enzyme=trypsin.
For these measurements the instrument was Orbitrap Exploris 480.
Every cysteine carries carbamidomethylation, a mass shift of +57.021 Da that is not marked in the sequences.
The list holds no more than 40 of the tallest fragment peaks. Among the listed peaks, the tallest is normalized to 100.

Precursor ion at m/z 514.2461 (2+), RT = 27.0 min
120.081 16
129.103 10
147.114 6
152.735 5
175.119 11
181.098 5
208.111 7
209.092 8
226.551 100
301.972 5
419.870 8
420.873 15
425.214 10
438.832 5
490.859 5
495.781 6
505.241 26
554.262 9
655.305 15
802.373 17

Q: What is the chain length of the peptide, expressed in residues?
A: The peptide is 8 residues long.

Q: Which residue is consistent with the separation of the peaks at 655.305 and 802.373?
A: The step is 147.068; phenylalanine (F) has residue mass 147.068 and matches it.

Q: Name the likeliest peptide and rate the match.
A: QPFTEYSR
Confidence: 99%

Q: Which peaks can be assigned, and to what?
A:
imm. F: 120.081
y1: 175.119
b2-H2O: 208.111
b2-NH3: 209.092
y3: 425.214
parent-H2O++: 505.241
y4: 554.262
y5: 655.305
y6: 802.373